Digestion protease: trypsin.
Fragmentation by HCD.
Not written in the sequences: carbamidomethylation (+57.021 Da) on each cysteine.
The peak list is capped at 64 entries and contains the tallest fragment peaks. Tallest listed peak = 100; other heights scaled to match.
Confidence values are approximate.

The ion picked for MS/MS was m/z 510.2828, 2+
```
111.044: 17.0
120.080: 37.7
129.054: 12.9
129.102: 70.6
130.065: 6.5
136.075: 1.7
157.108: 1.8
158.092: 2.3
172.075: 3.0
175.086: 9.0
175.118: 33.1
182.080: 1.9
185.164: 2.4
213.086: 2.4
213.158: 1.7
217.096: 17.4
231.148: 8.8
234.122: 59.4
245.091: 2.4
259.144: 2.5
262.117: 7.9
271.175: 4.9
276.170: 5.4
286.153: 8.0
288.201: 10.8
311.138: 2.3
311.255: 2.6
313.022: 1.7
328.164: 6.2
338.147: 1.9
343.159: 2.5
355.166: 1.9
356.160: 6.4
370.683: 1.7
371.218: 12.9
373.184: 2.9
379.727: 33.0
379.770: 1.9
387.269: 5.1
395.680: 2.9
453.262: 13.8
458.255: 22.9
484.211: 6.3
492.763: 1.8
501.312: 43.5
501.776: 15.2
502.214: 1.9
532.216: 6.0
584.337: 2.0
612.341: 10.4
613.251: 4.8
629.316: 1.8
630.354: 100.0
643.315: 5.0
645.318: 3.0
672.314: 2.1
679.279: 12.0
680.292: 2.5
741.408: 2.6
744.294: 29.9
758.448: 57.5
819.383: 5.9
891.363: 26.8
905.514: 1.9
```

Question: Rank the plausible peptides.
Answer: NFKENVIR
Match confidence: 0.99

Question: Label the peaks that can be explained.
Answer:
175.118  y1
288.201  y2
387.269  y3
501.312  y4
630.354  y5
758.448  y6
379.727  y6(2+)
905.514  y7
453.262  y7(2+)
262.117  b2
157.108  y1-18
158.092  y1-17
271.175  y2-17
612.341  y5-18
371.218  y6-17(2+)
245.091  b2-17
373.184  b3-17
234.122  a2
185.164  internal-VI-28
213.158  internal-VI
276.170  internal-FK
343.159  internal-ENV
120.080  imm(F)

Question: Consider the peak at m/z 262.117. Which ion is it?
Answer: m/z 262.117 = b2; the first 2 residues (NF), charge 1+.

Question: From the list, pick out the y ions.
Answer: y1, y2, y3, y4, y5, y6 and y7.

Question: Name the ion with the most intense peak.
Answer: The peak at m/z 630.354 comes from y5, that is, the last 5 residues (ENVIR), charge 1+.